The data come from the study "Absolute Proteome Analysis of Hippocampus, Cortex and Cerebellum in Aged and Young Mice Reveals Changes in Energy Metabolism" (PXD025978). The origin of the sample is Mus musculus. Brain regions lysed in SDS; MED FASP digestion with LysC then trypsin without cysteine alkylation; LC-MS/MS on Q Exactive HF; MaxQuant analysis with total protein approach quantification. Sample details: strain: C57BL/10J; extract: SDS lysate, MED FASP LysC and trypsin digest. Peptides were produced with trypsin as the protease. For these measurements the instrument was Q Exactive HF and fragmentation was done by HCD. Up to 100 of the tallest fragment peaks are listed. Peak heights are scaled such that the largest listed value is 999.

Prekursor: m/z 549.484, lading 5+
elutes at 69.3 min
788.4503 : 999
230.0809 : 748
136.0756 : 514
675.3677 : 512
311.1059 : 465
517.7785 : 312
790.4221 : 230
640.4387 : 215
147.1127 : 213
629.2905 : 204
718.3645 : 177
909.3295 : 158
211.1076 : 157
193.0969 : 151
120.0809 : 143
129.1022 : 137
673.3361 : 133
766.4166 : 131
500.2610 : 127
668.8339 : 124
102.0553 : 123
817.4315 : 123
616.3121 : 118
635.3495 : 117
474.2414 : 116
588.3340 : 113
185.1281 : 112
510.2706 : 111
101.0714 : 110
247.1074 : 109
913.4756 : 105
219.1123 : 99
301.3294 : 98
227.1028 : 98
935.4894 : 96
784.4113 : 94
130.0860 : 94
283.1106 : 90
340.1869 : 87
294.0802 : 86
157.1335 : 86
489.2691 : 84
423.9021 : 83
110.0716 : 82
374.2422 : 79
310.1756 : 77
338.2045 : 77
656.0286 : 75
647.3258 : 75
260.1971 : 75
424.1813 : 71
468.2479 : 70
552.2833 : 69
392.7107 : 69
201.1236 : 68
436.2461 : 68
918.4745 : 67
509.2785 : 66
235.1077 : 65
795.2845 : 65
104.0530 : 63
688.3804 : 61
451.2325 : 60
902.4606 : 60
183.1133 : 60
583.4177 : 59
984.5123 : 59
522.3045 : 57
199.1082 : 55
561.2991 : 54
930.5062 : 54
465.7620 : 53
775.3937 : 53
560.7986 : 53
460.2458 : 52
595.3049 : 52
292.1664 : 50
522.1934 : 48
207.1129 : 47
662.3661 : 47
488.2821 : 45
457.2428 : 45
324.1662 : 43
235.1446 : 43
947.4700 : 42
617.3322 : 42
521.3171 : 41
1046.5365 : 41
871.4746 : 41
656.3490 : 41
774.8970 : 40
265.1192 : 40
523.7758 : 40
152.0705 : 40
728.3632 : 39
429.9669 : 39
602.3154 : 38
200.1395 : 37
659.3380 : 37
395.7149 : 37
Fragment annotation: 510.2706 y(4); 647.3258 y(5) +H; 324.1662 y(5)^2; 718.3645 y(6) +A; 817.4315 y(7) +V; 930.5062 y(8) +L; 465.7620 y(8)^2; 522.3045 y(9)^2 +L; 635.3495 y(11)^2 +PE; 423.9021 y(11)^3; 784.4113 b(6); 392.7107 b(6)^2; 947.4700 b(7) +Y; 474.2414 b(7)^2; 1046.5365 b(8) +V; 523.7758 b(8)^2; 552.2833 b(9)^2 +G; 616.3121 b(10)^2 +Q; 673.3361 b(11)^2 +N; 913.4756 y(8)-NH3; 457.2428 y(8)-NH3^2; 235.1446 a(2); 340.1869 int(PEL); 101.0714 imm. Q; 102.0553 imm. E; 110.0716 imm. H; 136.0756 imm. Y
Top hit: YVDRIHYVGQNEPELLVAHAYTR (0.99)
Formula: C124H187N35O36; Calculated monoisotopic mass: 2742.3878 Da; Explained intensity: 24%; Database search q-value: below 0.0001; Precursor neutral mass: 2742.384 Da; Order not fixed by the main ion series: Y1-H6, P13-E14, A20-R23
Probably co-isolated: YM(ox)LSVDNLK, charge 2, m/z 549.78; its peaks: 147.1127 y(1); 260.1971 y(2); 311.1059 b(2); 374.2422 y(3); 489.2691 y(4); 588.3340 y(5); 675.3677 y(6); 788.4503 y(7); 935.4894 y(8)